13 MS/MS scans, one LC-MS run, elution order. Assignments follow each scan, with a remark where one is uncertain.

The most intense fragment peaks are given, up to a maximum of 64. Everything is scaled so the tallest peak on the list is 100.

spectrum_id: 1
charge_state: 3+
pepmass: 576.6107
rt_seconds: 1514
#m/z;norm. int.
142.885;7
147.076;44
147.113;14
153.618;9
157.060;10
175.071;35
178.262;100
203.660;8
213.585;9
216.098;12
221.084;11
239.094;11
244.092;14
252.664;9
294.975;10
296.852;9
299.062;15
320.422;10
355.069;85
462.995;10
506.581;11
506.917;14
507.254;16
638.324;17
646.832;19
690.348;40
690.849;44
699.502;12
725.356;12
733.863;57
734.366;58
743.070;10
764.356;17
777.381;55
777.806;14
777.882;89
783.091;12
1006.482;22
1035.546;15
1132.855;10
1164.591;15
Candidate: SSSSSQESLNRPFSSK (prob. 0.90)
Molecular formula: C70H114N22O29; Explained intensity: 53%; Backbone bonds with an ion: 6 of 15; Protein match: CLIP-associating protein 1 (CLASP2, A0A2I3MS40); Measured neutral mass: 1726.810 Da
Peaks accounted for:
- y_1, 147.113
- y_10, 1164.591
- y_11^2, 646.832
- y_12^2, 690.348
- y_13^2, 733.863
- y_14^2, 777.381
- b_2, 175.071
- y_11-17^2, 638.324
- y_13-17^2, 725.356
- b_2-18, 157.060
- b_3-18, 244.092
- a_2, 147.076
- y_12^2 M+1, 690.849
- y_13^2 M+1, 734.366
- y_14^2 M+1, 777.882

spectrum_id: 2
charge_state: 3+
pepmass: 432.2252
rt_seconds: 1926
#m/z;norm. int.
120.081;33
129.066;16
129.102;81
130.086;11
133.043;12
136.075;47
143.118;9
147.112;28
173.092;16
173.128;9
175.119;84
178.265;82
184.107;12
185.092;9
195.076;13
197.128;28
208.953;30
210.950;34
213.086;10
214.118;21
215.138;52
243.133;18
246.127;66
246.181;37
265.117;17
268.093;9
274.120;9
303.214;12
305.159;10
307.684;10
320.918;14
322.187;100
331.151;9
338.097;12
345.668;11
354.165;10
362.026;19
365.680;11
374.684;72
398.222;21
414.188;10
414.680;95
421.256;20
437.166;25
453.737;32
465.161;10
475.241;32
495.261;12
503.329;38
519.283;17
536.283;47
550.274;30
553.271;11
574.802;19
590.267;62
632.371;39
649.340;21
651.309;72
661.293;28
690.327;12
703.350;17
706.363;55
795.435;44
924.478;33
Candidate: GAELEYESLKR (prob. 0.99)
Molecular formula: C56H91N15O20; Explained intensity: 22%; Backbone bonds with an ion: 8 of 10; Measured neutral mass: 1293.654 Da
Peaks accounted for:
- y_1, 175.119
- y_2, 303.214
- y_4, 503.329
- y_5, 632.371
- y_6, 795.435
- y_6^2, 398.222
- y_7, 924.478
- y_8^2, 519.283
- b_2, 129.066
- y_5-18^2, 307.684
- y_7-18^2, 453.737
- y_9-18^2, 574.802
- Y immonium, 136.075

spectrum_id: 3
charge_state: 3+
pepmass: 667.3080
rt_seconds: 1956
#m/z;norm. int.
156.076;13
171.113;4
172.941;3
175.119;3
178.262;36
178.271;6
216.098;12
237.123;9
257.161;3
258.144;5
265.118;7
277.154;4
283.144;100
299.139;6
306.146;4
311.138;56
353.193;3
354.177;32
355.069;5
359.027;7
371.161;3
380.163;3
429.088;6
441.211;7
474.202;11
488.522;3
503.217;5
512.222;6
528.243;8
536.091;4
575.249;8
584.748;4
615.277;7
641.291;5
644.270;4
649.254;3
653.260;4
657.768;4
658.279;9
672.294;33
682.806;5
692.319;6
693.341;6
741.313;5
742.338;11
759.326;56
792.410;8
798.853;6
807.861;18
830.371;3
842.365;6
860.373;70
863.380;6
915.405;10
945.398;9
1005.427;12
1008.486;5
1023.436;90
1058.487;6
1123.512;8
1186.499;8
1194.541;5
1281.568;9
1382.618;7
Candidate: GLSQMTTSADTDVDTSKDK (prob. 0.99)
Molecular formula: C79H134N22O36S; Explained intensity: 22%; Backbone bonds with an ion: 11 of 18; Protein match: Adducin 2 (ADD2, A0A096N0H9); Measured neutral mass: 1998.902 Da
Peaks accounted for:
- y_6, 693.341
- y_7, 792.410
- y_9, 1008.486
- y_10, 1123.512
- y_11, 1194.541
- y_12, 1281.568
- y_12^2, 641.291
- y_13, 1382.618
- y_14^2, 742.338
- y_15^2, 807.861
- y_17^2, 915.405
- b_2, 171.113
- b_3, 258.144
- y_13-18^2, 682.806
- y_15-18^2, 798.853
- y_16-17^2, 863.380
- b_9-17, 860.373

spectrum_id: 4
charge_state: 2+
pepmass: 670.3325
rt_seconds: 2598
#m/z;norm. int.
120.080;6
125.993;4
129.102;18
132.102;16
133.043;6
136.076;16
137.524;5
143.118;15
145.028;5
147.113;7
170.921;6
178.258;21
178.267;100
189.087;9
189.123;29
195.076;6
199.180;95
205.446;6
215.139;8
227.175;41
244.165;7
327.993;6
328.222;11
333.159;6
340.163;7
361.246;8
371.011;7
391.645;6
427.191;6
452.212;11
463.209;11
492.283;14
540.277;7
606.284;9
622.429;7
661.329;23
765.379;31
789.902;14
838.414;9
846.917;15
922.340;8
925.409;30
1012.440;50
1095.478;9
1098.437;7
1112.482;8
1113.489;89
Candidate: LLTSC[Carbamidomethyl]SADMTIK (prob. 0.99)
Molecular formula: C55H98N14O20S2; Explained intensity: 55%; Backbone bonds with an ion: 7 of 11; Protein match: Platelet-activating factor acetylhydrolase IB subunit alpha (PAFAH1B1, A0A096P2D3); Measured neutral mass: 1338.650 Da
Peaks accounted for:
- y_1, 147.113
- y_3, 361.246
- y_4, 492.283
- y_7, 765.379
- y_8, 925.409
- y_8^2, 463.209
- y_9, 1012.440
- y_10, 1113.489
- b_2, 227.175
- b_3, 328.222
- y_1-18, 129.102
- y_10-18, 1095.478
- a_2, 199.180
- parent-18^2, 661.329
- int. TS, 189.087
- int. LT, 215.139
- C(cam) immonium, 133.043

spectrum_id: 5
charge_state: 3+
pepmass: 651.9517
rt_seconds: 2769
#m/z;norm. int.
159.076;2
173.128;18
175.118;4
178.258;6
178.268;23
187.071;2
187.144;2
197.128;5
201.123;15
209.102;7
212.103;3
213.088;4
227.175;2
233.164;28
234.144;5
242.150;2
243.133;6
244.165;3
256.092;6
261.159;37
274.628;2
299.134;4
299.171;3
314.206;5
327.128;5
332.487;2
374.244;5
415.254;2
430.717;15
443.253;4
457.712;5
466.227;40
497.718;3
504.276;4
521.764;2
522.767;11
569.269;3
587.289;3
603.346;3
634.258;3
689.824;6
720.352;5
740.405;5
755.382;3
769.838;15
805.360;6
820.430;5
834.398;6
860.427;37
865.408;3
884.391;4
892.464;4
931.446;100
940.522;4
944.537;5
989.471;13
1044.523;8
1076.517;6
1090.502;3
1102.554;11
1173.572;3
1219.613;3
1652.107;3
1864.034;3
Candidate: ADSAAC[Carbamidomethyl]C[Carbamidomethyl]DYSLHVDITR (prob. 0.90)
Molecular formula: C79H124N24O30S2; Explained intensity: 12%; Backbone bonds with an ion: 9 of 16; Protein match: Dihydropyrimidinase-related protein 4 (DPYSL4, A0A096NSV5); Measured neutral mass: 1952.833 Da
Peaks accounted for:
- y_1, 175.118
- y_4, 504.276
- y_5, 603.346
- y_6, 740.405
- y_8, 940.522
- y_11^2, 689.824
- y_12^2, 769.838
- y_13^2, 805.360
- y_15^2, 884.391
- b_2, 187.071
- b_3-18, 256.092
- b_4-18, 327.128
- a_2, 159.076
Looks chimeric with: FLIPNASQAESK (2+, m/z 652.84): y_2 234.144, b_2 261.159, b_3 374.244, y_7 720.352, y_8 834.398, y_9 931.446, y_10 1044.523

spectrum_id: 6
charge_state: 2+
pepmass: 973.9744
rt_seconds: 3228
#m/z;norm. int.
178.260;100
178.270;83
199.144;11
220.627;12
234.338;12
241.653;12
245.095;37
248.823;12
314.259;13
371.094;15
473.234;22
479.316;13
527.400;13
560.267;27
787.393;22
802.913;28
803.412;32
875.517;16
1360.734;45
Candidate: VVAEGFDSANGINISPDNK (prob. 0.60)
Measured neutral mass: 1945.934 Da
Peaks accounted for:
- y_4, 473.234
- y_5, 560.267
- y_7, 787.393
- b_2, 199.144

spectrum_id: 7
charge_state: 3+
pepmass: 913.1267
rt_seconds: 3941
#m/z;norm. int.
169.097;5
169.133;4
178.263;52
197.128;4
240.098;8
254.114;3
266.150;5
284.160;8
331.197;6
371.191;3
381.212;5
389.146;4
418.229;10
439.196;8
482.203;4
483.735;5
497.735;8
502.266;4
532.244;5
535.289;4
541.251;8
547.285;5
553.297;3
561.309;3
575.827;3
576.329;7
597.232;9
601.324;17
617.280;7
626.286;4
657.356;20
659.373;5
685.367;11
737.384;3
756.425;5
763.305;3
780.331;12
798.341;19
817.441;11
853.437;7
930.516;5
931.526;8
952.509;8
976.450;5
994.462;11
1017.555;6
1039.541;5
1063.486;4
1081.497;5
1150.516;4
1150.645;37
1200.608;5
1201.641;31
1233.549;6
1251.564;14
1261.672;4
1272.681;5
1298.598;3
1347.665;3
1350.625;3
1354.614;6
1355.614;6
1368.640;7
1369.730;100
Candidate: QPSWDPSPVSSTVPAPSSLSAAAVSPSK (prob. 0.90)
Molecular formula: C120H189N31O42; Explained intensity: 57%; Backbone bonds with an ion: 12 of 27; Protein match: Reticulon (RTN4, A0A096N0R3); Measured neutral mass: 2736.358 Da
Peaks accounted for:
- y_3, 331.197
- y_4, 418.229
- y_7, 659.373
- y_9, 817.441
- y_10, 930.516
- y_11, 1017.555
- y_13, 1201.641
- y_13^2, 601.324
- y_14, 1272.681
- y_15, 1369.730
- y_15^2, 685.367
- b_7, 798.341
- b_9, 994.462
- b_10, 1081.497
- b_13, 1368.640
- b_4-17, 482.203
- b_5-17, 597.232
- b_7-18, 780.331
- b_9-18, 976.450
- b_10-18, 1063.486
- b_11-18, 1150.516
- b_12-18, 1251.564
- b_13-18, 1350.625
- int. PA, 169.097
- int. PV-28, 169.133
- int. PV, 197.128
- int. PAP, 266.150
- int. SPV, 284.160
- int. SPVS, 371.191
- int. PSPV, 381.212
- int. SWD, 389.146
- int. PAPSSL, 553.297

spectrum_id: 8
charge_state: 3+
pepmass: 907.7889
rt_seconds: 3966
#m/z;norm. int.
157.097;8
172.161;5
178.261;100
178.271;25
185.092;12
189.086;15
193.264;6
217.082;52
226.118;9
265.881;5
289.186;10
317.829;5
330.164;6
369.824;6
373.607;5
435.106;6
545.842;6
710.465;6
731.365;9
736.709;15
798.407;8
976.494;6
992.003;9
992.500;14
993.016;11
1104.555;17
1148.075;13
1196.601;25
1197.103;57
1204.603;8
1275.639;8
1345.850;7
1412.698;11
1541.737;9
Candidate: SEIPSPQSQLLEHAETNLLESEAAK (prob. 0.90)
Molecular formula: C116H189N31O44; Explained intensity: 50%; Backbone bonds with an ion: 10 of 24; Protein match: Neurabin-1 (PPP1R9A, A0A2I3M2B9); Measured neutral mass: 2720.345 Da
Peaks accounted for:
- y_3, 289.186
- y_11, 1204.603
- y_12, 1275.639
- y_13, 1412.698
- y_14, 1541.737
- y_18^2, 992.003
- y_20^2, 1104.555
- y_21^2, 1148.075
- y_22^2, 1196.601
- b_2, 217.082
- b_3, 330.164
- a_2, 189.086
- y_18^2 M+1, 992.500
- y_22^2 M+1, 1197.103

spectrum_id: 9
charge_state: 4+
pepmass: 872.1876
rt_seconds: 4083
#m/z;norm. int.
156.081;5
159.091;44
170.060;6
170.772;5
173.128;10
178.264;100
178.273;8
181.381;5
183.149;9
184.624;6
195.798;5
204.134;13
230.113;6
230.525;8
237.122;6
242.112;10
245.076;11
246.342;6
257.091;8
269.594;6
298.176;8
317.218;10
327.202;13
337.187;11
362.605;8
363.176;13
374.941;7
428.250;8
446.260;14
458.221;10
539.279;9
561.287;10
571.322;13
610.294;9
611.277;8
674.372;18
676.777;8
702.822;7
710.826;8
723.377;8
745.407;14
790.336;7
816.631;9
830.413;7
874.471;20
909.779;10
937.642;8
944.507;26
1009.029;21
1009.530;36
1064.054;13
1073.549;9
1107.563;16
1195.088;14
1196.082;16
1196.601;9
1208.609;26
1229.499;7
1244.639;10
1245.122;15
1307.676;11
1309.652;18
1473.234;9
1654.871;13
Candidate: WSGPLSLQEVDEQPQHPLHVTYAGAALDELGK (prob. 0.90)
Molecular formula: C156H237N41O50; Explained intensity: 47%; Backbone bonds with an ion: 15 of 31; Protein match: Phosphatidylethanolamine-binding protein 1 (PEBP1, A0A2I3M4D9); Measured neutral mass: 3484.721 Da
Peaks accounted for:
- y_2, 204.134
- y_3, 317.218
- y_4, 446.260
- y_5, 561.287
- y_6, 674.372
- y_7, 745.407
- y_10, 944.507
- y_11, 1107.563
- y_12, 1208.609
- y_13, 1307.676
- y_16, 1654.871
- y_19^2, 1009.029
- y_22^2, 1195.088
- y_23^2, 1244.639
- y_27^2, 1473.234
- y_4-18, 428.250
- y_20-18^2, 1064.054
- b_6-18, 610.294
- b_7-18, 723.377
- int. SGP, 242.112
- int. PLS, 298.176
- int. PQH, 363.176
- int. SLQE, 458.221
- W immonium, 159.091
- y_19^2 M+1, 1009.530

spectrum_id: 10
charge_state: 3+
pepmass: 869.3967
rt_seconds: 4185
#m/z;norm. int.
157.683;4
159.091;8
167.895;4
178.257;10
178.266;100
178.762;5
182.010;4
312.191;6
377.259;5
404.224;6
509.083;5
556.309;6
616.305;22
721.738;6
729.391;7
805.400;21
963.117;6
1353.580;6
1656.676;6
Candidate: TPLYGQPSWWGEDDGSTLPDTQR (prob. 0.60)
Measured neutral mass: 2605.168 Da
Peaks accounted for:
- y_3, 404.224
- y_5, 616.305
- y_6, 729.391
- b_3, 312.191
- W immonium, 159.091

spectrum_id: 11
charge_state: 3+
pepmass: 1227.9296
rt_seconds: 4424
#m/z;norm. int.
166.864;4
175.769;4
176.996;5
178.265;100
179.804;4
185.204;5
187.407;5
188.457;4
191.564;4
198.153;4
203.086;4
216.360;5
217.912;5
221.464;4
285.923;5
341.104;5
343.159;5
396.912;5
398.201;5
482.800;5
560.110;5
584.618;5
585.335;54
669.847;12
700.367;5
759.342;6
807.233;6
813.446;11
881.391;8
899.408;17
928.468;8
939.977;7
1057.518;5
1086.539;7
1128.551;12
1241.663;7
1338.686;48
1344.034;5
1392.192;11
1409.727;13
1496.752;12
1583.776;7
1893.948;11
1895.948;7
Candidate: AEPTPSASSAPPASSLYSSPVNSSAPLAEDIDPELAR (prob. 0.90)
Molecular formula: C158H249N41O60; Explained intensity: 51%; Backbone bonds with an ion: 12 of 36; Protein match: Hepatocyte growth factor-regulated tyrosine kinase substrate (HGS, A0A8I5N4Z9); Measured neutral mass: 3680.767 Da
Peaks accounted for:
- y_5, 585.335
- y_6, 700.367
- y_7, 813.446
- y_8, 928.468
- y_9, 1057.518
- y_10, 1128.551
- y_12, 1338.686
- y_12^2, 669.847
- y_13, 1409.727
- y_14, 1496.752
- y_15, 1583.776
- y_18, 1893.948
- y_27^2, 1392.192
- b_10, 899.408
- b_10-18, 881.391
- int. PSAS, 343.159
- int. SPVN, 398.201

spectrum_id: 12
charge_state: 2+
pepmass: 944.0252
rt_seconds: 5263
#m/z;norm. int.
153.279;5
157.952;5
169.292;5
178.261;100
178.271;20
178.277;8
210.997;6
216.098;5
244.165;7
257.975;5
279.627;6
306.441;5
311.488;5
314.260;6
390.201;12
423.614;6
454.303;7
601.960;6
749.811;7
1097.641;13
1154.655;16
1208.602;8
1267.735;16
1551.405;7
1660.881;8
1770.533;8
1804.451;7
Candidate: LFEMVLGPAVYNVPLPK (prob. 0.90)
Molecular formula: C91H143N19O22S; Explained intensity: 23%; Backbone bonds with an ion: 6 of 16; Protein match: MICOS complex subunit MIC60 (IMMT, A0A096NZY1); Measured neutral mass: 1886.036 Da
Peaks accounted for:
- y_2, 244.165
- y_4, 454.303
- y_10, 1097.641
- y_11, 1154.655
- y_12, 1267.735
- b_3, 390.201

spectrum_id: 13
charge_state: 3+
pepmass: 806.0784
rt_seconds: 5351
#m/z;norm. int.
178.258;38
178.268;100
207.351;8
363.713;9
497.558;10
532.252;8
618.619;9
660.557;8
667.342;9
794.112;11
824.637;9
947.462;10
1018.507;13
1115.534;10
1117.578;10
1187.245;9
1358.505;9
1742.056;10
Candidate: GPELAAQPSTYLAVAEELADVSGK (prob. 0.60)
Measured neutral mass: 2415.213 Da
Peaks accounted for:
- y_9, 947.462
- y_10, 1018.507
- y_11, 1117.578
- b_7, 667.342
- b_11, 1115.534

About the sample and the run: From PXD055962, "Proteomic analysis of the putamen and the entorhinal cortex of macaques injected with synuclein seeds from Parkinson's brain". Enzymatic digestion was performed using trypsin. Instrument used: Orbitrap Fusion Lumos. Fragmentation used: HCD.